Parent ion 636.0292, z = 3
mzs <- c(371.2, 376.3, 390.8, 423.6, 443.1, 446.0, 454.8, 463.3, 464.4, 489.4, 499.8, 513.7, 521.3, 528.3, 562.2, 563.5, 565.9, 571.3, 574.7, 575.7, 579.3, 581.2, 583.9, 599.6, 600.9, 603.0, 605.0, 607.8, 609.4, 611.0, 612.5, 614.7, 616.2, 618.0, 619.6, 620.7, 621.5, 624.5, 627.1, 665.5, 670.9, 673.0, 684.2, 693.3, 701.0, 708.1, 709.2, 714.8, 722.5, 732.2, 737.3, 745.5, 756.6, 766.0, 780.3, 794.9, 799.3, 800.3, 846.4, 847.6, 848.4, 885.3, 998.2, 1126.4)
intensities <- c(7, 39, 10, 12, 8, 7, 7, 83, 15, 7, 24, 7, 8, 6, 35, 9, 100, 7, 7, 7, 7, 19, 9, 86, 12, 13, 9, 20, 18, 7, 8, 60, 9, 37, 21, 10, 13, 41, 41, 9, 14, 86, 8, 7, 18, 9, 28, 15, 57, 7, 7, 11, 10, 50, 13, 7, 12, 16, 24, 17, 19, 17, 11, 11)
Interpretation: [+229.1629]-GIVEQEIQAM[+15.9949]VSK[+229.1629] (prob. 99%)
Modifications: a TMT 6/10/11-plex tag on the N-terminus, oxidation on M10 and a TMT 6/10/11-plex tag on K13; Theoretical neutral mass: 1905.0647 Da; Mass error: +0.6 ppm; Bonds covered: 8 of 12; Protein's organism: Homo sapiens; Measured neutral mass: 1905.066 Da; Residues whose order the peaks leave open: G1-Q5
Matched peaks: {"376.3": "y1+", "390.8": "y5++", "443.1": "b6++", "454.8": "y6++", "463.3": "y2+", "464.4": "y2+ isotope", "499.8": "b7++", "562.2": "y3+", "599.6": "b9++", "673.0": "b10++", "709.2": "y4+", "722.5": "b11++", "756.6": "b5+", "766.0": "b12++", "780.3": "y5+", "885.3": "b6+"}

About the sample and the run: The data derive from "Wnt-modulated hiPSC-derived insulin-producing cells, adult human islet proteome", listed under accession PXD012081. Sample origin: Homo sapiens. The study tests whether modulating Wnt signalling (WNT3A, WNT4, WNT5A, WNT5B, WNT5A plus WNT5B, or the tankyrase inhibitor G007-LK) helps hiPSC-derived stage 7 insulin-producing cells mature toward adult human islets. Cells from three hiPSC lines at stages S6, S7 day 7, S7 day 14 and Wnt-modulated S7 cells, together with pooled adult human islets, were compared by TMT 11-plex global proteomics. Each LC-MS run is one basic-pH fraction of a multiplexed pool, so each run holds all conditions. Experimental condition: run type: fraction series; material: hiPSC-derived pancreatic endocrine cells and adult pancreatic islets (mixed in TMT pool); extract: basic pH reversed-phase peptide fraction. Digestion of the proteins employed trypsin. The spectra come from Orbitrap Fusion, and fragmentation was by CID. Expect fragment mass errors of up to 0.5 m/z.